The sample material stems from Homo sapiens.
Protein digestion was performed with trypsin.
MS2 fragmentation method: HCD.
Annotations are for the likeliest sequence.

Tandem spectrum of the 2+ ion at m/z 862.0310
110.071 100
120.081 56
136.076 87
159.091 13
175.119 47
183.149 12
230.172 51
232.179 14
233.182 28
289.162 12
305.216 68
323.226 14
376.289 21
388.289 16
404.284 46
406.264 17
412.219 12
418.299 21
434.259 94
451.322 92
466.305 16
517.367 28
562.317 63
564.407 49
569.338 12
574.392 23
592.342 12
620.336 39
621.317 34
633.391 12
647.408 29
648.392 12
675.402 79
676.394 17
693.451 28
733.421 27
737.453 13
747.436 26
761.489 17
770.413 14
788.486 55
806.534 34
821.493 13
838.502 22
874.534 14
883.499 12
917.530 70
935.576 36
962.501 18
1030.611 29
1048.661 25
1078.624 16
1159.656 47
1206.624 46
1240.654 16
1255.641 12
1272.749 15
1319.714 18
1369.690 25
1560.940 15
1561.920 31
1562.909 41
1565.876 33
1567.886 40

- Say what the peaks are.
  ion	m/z
tag ion	305.22
a(1)	406.26
b(1)	434.26
y(1)	451.32
b(2)	562.32
y(2)	564.41
a(3)	647.41
b(3)	675.40
y(3)	693.45
b(4)	788.49
y(4)	806.53
b(5)	917.53
y(5)	935.58
b(6)	1030.61
y(6)	1048.66
b(7)	1159.66
b(8)	1272.75

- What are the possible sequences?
  (+304.21)-EQIIELELK(+304.21)
Confidence: confident

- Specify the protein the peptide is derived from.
  Stalled ribosome sensor GCN1 (GCN1, Q92616), residues 803 to 811.

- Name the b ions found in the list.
  b1, b2, b3, b4, b5, b6, b7 and b8.

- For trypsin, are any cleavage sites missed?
  There are none.